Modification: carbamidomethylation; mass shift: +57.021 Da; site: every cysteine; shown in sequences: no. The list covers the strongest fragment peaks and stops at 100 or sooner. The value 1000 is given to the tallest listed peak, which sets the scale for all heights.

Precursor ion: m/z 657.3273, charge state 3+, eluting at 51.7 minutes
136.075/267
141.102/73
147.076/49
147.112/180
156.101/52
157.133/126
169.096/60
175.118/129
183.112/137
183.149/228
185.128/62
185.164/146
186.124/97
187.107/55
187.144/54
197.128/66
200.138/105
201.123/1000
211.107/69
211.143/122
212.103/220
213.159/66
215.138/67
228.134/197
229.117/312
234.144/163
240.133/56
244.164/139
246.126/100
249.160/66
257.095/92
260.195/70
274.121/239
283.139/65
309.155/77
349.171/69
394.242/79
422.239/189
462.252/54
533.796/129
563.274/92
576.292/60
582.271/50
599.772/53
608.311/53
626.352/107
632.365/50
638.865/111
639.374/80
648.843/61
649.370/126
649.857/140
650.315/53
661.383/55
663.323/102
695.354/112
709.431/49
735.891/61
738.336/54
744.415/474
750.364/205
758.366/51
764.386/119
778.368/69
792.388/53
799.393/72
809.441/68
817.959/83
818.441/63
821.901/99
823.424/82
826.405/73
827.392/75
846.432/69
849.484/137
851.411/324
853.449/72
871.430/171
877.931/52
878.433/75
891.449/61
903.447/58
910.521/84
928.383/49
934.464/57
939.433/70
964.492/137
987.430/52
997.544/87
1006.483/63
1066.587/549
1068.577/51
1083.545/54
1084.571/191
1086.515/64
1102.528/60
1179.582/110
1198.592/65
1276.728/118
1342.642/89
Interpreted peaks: 147.112 -> y(1), 234.144 -> y(2), 349.171 -> y(3), 462.252 -> y(4), 576.292 -> y(5), 663.323 -> y(6), 750.364 -> y(7), 851.411 -> y(8), 964.492 -> y(9), 1179.582 -> y(11), 1342.642 -> y(12), 764.386 -> y(14)(2+), 821.901 -> y(15)(2+), 871.430 -> y(16)(2+), 229.117 -> b(2), 878.433 -> b(8), 1006.483 -> b(9), 211.107 -> b(2)-H2O, 1102.528 -> b(10)-NH3, 201.123 -> a(2), 136.075 -> imm. Y
Sequence: DIVDGKYSQLTSSNLDSK, 99%
Elemental formula: C83H136N22O33; Theoretical neutral mass: 1968.9640 Da; Error: -2.0 ppm; Matched intensity: 32%; Cleavages seen: 15 of 17; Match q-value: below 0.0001; Stretches of unproven order: D1-I2, G5-K6

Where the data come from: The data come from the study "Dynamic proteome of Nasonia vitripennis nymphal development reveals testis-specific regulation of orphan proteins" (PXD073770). Organism of origin: Nasonia vitripennis. enzyme=trypsin. Source instrument: Q Exactive HF.